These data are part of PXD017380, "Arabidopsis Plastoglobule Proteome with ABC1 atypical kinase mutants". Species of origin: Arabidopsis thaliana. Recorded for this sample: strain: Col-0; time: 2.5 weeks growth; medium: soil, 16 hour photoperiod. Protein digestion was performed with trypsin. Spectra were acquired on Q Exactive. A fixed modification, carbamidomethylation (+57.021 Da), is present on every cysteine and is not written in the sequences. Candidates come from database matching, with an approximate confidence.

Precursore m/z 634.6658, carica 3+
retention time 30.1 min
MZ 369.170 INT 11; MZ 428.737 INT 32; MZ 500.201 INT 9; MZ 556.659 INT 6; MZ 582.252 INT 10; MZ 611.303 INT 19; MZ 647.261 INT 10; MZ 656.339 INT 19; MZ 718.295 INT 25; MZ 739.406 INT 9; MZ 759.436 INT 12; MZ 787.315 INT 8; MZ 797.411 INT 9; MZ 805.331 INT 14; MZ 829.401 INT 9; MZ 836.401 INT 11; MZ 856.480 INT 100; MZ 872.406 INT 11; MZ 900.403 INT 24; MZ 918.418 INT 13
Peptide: M[Oxidation]SQHFASLKPGDVLEVK
Match probability: 0.90
Modified residues: oxidation on M1; Error: +2.0 ppm; Matched intensity: 73%; Protein match: NADH-cytochrome b5 reductase-like protein (CBR2, P83291); Position in protein: 159-175; Organism: Arabidopsis thaliana
Explained peaks:
428.737 y8²⁺
500.201 b4
611.303 PGDVLE internal
647.261 b5
718.295 b6
759.436 y7
787.315 b7-H2O
805.331 b7
856.480 y8
900.403 b8-H2O
918.418 b8